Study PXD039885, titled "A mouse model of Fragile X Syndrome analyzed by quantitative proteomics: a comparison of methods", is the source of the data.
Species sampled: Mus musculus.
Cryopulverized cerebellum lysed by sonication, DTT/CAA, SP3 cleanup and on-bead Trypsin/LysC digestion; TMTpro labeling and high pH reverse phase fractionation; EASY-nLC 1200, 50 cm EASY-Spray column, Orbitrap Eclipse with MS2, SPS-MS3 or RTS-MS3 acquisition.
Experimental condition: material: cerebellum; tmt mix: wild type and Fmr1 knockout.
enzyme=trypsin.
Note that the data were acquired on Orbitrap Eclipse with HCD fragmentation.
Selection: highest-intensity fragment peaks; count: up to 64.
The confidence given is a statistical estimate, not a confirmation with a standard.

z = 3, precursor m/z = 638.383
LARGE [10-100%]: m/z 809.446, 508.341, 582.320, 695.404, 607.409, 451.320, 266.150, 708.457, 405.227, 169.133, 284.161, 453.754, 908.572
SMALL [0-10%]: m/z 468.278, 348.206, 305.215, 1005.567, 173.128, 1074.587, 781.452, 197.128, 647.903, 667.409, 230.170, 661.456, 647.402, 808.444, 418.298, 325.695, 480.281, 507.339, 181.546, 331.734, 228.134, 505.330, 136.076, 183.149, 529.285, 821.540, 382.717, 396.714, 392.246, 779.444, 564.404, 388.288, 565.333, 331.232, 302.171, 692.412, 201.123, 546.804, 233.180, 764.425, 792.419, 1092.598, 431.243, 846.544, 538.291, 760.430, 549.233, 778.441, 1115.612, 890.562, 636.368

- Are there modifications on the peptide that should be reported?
  Yes, it is modified: a TMTpro tag on the N-terminus and a TMTpro tag on K12.

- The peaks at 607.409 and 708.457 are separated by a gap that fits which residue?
  The interval measures 101.048 and matches threonine (T), residue mass 101.048.

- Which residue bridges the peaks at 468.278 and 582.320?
  The match is asparagine (N): gap 114.042, residue mass 114.043.

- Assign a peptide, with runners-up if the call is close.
  [+304.2071]-YNINPVSLTVGK[+304.2071], 99%

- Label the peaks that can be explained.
  * 809.446 = b4
* 508.341 = y2
* 582.320 = b2
* 695.404 = b3
* 607.409 = y3
* 451.320 = y1
* 266.150 = internal PVS-H2O
* 708.457 = y4
* 169.133 = internal PV-CO
* 284.161 = internal PVS
* 908.572 = y6
* 468.278 = b1
* 305.215 = whole tag
* 1005.567 = b6
* 173.128 = internal SL-CO
* 1074.587 = b7-H2O
* 781.452 = a4
* 197.128 = internal PV
* 667.409 = a3
* 228.134 = internal NI
* 136.076 = Imm-Y
* 821.540 = y5
* 302.171 = internal SLT
* 201.123 = internal SL
* 792.419 = b4-NH3
* 1092.598 = b7
* 890.562 = y6-H2O

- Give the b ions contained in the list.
  b1, b2, b3, b4, b6 and b7.

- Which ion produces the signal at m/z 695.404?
  m/z 695.404 represents b3, namely the first 3 residues (YNI), charge 1+.